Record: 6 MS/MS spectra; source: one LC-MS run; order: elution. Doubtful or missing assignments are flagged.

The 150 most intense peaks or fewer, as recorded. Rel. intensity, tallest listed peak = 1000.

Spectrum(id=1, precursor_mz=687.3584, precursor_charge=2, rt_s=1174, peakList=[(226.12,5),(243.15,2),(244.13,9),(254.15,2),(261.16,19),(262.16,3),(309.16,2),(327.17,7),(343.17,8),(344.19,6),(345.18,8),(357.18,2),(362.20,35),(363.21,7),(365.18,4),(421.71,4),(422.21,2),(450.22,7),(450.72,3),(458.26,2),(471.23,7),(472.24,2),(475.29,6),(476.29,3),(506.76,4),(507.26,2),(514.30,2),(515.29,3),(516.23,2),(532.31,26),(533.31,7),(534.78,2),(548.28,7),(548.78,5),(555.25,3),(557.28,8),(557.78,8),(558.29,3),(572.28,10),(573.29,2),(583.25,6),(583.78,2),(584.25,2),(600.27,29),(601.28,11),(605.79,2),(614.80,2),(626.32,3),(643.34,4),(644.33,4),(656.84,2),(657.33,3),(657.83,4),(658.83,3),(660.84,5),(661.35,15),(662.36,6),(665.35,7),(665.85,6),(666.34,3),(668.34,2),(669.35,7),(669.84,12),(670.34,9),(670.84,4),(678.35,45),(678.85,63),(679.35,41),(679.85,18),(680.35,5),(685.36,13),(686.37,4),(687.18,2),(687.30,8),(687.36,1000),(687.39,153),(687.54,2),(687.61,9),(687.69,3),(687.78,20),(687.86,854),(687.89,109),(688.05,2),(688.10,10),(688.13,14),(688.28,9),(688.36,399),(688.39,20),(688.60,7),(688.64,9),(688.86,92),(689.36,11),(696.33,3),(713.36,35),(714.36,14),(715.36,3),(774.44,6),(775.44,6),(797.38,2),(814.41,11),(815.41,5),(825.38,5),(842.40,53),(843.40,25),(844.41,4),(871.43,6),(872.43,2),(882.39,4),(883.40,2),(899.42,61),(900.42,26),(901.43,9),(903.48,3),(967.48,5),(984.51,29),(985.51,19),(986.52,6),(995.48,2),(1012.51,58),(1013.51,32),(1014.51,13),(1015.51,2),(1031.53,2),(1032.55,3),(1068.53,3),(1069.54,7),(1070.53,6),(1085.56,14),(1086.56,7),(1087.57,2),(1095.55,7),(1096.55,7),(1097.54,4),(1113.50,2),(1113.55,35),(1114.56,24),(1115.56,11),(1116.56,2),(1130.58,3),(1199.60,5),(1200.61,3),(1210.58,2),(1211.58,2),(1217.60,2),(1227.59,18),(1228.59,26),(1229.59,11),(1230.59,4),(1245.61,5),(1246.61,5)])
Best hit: no peptide assigned

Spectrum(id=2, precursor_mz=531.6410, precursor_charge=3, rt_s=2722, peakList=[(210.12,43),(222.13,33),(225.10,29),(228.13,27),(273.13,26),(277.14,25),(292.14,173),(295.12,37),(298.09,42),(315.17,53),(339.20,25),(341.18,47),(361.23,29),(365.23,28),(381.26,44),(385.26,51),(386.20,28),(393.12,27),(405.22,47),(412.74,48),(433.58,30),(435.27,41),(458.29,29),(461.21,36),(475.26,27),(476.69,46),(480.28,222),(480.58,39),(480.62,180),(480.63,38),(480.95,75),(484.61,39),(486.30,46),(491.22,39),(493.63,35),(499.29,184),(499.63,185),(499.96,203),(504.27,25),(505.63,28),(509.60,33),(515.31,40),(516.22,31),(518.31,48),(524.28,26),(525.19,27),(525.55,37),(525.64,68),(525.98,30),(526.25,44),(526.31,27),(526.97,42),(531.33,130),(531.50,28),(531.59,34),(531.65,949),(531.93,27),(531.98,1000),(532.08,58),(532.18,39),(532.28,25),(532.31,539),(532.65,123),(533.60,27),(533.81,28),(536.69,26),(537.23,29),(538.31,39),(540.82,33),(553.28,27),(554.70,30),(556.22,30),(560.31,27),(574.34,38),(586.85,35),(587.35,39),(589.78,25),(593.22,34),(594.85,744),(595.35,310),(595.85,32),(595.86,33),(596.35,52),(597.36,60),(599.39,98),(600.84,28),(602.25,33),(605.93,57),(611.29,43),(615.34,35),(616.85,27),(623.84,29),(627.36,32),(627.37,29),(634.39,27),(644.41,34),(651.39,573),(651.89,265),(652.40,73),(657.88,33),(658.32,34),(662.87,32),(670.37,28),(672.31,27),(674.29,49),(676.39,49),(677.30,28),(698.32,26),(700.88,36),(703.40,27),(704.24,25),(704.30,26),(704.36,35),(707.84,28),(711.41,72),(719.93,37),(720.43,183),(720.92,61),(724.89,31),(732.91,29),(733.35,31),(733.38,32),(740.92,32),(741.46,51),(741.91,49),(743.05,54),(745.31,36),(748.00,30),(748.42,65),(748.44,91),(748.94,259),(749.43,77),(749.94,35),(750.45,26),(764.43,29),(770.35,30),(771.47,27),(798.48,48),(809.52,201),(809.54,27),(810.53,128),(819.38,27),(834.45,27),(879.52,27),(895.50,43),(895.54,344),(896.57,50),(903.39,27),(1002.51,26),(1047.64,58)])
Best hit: PGHIHRPGPIGIVSR (confidence 0.99)
PTMs: none
Theoretical neutral mass: 1591.9059 Da
Error: -3.0 ppm
Termini: one end was not made by the enzyme
Assignments:
ion	m/z
b3	292.14
b6-NH3++	341.18
y3	361.23
b4	405.22
b9++	475.26
y13+++	480.28
y13+++ 13C	480.62
y13+++ 13C2	480.95
y14+++	499.29
y14+++ 13C	499.63
y14+++ 13C2	499.96
b5-H2O	524.28
parent-H2O+++	525.64
parent-H2O+++ 13C	525.98
parent-H2O+++ 13C2	526.31
parent+++	531.65
parent+++ 13C	531.98
b11++	560.31
y11++	594.85
y11++ 13C	595.35
y11++ 13C2	595.86
b12++	616.85
y6-NH3	627.37
y6	644.41
y12++	651.39
y12++ 13C	651.89
y12++ 13C2	652.40
b13-NH3++	657.88
y13-NH3++	711.41
y13++	719.93
y7	741.46
y14++	748.44
y8	798.48
b8-H2O	834.45
y9	895.54

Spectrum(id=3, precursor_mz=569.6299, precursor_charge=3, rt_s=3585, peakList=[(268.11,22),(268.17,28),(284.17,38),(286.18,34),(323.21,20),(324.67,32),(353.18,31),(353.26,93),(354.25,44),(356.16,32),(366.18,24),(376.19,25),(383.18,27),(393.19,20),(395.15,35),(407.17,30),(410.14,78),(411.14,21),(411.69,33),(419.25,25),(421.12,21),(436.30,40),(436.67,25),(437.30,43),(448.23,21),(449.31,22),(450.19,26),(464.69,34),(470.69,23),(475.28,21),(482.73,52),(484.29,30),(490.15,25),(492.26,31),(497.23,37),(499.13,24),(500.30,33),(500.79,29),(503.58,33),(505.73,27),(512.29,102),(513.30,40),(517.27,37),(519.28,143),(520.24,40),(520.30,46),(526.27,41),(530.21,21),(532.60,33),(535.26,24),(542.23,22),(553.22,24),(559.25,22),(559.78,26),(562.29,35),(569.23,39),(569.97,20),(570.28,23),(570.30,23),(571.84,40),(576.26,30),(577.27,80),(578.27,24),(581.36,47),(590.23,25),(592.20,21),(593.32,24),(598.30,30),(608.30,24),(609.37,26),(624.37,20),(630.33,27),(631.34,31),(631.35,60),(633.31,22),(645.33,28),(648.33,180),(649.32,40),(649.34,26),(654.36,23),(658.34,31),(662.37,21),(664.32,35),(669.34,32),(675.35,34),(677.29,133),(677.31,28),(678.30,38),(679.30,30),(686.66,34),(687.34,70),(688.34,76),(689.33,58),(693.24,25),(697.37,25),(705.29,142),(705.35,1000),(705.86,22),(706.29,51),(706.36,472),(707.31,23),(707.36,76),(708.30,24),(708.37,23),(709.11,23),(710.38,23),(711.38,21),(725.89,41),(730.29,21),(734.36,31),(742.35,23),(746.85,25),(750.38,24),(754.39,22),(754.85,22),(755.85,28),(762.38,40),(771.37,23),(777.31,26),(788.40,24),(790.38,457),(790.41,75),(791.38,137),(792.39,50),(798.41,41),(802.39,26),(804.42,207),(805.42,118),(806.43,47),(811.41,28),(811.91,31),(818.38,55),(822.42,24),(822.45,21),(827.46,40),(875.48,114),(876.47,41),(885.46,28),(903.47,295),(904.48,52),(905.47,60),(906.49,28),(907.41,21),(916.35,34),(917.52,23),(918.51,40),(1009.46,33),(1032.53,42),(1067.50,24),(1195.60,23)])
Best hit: LLT(-18.01)AMYDLVGETDRK (confidence 0.75)
Assignments:
ion	m/z
int(LT(-18.01)A)	268.17
y5++	324.67
y6++	353.18
int(MYD)	410.14
int(MYD) 13C	411.14
a5	484.29
b5	512.29
b5 13C	513.30
y4	519.28
y10++	598.30
y5-H2O	630.33
y5	648.33
y5 13C	649.34
b6	675.35
y6-H2O	687.34
y6	705.35
y6 13C	706.36
y6 13C2	707.36
y6 13C3	708.37
a7	762.38
y14-H2O++	788.40
b7	790.38
b7 13C	791.38
b7 13C2	792.39
y7	804.42
y7 13C	805.42
y7 13C2	806.43
b8-H2O	885.46
b8	903.47
b8 13C	904.48
y9	1032.53
y10	1195.60

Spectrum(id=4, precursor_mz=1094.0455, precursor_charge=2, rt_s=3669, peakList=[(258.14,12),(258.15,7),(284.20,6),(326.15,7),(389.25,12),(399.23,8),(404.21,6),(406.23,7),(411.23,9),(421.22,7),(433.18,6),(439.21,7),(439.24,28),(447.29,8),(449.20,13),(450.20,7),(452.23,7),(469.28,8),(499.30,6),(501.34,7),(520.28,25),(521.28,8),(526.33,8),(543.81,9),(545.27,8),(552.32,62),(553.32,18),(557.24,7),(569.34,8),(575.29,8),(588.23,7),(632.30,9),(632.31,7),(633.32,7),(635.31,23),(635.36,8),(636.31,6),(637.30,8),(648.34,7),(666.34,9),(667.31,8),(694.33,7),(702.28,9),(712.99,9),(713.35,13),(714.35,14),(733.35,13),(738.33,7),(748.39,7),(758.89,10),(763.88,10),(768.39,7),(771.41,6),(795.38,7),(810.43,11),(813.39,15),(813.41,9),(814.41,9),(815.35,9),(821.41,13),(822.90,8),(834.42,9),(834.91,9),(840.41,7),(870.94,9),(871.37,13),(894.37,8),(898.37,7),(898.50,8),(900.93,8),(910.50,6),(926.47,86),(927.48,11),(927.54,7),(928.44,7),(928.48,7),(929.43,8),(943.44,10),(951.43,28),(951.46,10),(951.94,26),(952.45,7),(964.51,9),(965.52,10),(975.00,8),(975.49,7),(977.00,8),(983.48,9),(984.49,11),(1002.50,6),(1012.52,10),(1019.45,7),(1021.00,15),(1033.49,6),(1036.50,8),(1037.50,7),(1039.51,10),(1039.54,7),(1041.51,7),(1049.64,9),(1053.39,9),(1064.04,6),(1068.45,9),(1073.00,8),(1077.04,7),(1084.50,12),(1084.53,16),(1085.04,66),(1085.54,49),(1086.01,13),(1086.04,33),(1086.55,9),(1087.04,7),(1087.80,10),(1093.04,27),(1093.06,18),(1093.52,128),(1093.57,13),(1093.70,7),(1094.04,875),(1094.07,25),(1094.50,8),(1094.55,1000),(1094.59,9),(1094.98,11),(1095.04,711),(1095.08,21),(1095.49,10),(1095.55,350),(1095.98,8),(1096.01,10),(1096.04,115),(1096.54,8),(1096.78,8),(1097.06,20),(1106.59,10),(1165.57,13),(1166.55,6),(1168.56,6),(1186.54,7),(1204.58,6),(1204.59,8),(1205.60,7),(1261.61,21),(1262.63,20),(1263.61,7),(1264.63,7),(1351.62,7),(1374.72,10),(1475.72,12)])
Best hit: HTSIIC(+57.02)TLGPASQSVDMLT(+27.99)K (confidence 0.90)
PTMs: carbamidomethylation on C6 and formylation on T19
Theoretical neutral mass: 2186.0711 Da
Error: +2.4 ppm
Assignments:
ion	m/z
y2-H2O	258.14
b3	326.15
y3	389.25
b4-H2O	421.22
int(SVDM)	433.18
b4	439.24
y4	520.28
y4 13C	521.28
y10-H2O++	545.27
b5	552.32
b5 13C	553.32
y5	635.31
b6-H2O	694.33
b15-NH3++	768.39
b7-H2O	795.38
b7	813.39
y7	821.41
b16++	834.42
b16++ 13C	834.91
b8	926.47
b8 13C	927.48
b8 13C2	928.48
y18++	975.00
b9	983.48
b9 13C	984.49
b19++	1021.00
y9	1036.50
y9 13C	1037.50
parent-H2O++	1085.04
parent-H2O++ 13C	1085.54
parent-H2O++ 13C2	1086.04
parent-H2O++ 13C3	1086.55
parent++	1094.04
parent++ 13C	1094.55
parent++ 13C2	1095.04
parent++ 13C3	1095.55
y11	1204.59
y11 13C	1205.60
y12	1261.61
y13	1374.72
y14	1475.72

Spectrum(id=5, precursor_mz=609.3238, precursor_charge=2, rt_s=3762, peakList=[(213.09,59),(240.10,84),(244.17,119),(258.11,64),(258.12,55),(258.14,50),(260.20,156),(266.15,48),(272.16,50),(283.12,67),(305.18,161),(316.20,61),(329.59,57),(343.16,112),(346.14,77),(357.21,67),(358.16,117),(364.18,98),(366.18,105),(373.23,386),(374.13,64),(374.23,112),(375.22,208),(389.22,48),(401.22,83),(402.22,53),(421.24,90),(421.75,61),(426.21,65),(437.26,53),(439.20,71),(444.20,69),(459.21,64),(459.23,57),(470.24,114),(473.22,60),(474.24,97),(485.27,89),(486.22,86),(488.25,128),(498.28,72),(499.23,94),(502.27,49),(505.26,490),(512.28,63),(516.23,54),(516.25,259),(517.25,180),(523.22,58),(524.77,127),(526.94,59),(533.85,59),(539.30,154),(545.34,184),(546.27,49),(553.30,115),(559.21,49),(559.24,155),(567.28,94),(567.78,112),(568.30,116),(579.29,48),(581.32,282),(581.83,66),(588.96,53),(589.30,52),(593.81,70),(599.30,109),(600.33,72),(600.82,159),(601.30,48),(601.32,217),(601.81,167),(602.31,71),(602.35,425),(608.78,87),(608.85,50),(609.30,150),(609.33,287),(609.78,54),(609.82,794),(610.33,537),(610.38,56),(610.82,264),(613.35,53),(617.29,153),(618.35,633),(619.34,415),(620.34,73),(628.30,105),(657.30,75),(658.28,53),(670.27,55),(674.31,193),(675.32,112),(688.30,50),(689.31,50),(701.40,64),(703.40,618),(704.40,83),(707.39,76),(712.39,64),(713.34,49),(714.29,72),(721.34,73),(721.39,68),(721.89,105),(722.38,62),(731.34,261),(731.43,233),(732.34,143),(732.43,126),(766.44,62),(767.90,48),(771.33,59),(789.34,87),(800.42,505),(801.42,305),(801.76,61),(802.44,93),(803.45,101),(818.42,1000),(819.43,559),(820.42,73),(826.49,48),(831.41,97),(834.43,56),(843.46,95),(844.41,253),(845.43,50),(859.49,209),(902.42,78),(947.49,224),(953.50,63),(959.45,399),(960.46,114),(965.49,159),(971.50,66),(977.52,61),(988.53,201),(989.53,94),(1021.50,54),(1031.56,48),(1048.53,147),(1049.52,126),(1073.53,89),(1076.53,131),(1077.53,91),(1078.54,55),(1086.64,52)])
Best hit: DLEQIIAEGTK selected as M+1 (confidence 0.50); or DIEQIIAEGTK selected as M+1 (confidence 0.50)
These differ only by I and L, which have the same mass.
Assignments, assuming the first:
ion	m/z
y3	305.18
y7-H2O++	357.21
b3	358.16
y8-H2O++	421.24
y8-H2O++ 13C	421.75
b4	486.22
y5	505.26
b5	599.30
y6-NH3	601.32
y6	618.35
b6	712.39
y7	731.43
y8	859.49
y9-NH3	971.50
y9	988.53
y9 13C	989.53

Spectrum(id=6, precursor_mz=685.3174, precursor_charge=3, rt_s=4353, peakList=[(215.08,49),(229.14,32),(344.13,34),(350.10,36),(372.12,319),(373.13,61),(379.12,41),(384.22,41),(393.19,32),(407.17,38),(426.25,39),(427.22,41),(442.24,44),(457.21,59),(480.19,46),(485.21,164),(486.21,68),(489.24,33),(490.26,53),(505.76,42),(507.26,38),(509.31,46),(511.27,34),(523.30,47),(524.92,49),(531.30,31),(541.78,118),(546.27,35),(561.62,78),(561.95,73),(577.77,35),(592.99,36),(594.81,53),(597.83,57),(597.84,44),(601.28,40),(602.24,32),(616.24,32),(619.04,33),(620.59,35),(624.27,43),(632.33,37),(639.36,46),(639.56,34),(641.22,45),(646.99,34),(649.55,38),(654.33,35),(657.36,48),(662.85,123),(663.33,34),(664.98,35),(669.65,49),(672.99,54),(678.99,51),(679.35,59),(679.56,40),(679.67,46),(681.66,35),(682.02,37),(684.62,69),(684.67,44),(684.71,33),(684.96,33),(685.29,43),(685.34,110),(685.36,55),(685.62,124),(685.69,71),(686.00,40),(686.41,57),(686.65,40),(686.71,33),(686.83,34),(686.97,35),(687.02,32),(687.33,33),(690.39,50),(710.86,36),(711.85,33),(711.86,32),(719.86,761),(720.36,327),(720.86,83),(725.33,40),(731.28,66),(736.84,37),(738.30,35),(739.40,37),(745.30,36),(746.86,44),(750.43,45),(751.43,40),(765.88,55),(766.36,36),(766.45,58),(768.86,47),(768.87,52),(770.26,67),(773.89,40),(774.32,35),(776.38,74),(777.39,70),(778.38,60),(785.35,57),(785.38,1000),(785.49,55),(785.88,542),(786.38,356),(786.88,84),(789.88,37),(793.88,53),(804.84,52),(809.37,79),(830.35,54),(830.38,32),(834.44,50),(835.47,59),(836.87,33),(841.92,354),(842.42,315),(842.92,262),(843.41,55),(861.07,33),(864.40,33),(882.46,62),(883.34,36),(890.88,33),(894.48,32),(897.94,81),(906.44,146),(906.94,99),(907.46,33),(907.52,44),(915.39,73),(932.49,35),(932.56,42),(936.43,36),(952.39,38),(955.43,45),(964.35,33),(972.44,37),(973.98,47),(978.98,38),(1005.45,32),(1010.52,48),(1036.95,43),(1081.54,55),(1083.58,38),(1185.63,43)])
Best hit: C(+39.99)VELMDEIAEDKESFKK (confidence 0.75)
Assignments:
ion	m/z
a2	215.08
a3	344.13
b3	372.12
b3 13C	373.13
a4	457.21
b4	485.21
b4 13C	486.21
y8++	505.76
y4	509.31
y14+++	561.62
y14+++ 13C	561.95
y10++	597.83
b5	616.24
y12-H2O++	710.86
y12++	719.86
y12++ 13C	720.36
y12++ 13C2	720.86
b6	731.28
y6	766.45
y13-H2O++	776.38
y13++	785.38
y13++ 13C	785.88
y13++ 13C2	786.38
y13++ 13C3	786.88
y14++	841.92
y14++ 13C	842.42
y14++ 13C2	842.92
y14++ 13C3	843.41
y15-NH3++	897.94
y15++	906.44
y15++ 13C	906.94
y8	1010.52
y9	1081.54

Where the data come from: Taxon: Adineta vaga. The sample: material: whole animal soluble protein extract. The sample was digested using trypsin. Instrument used: timsTOF Pro.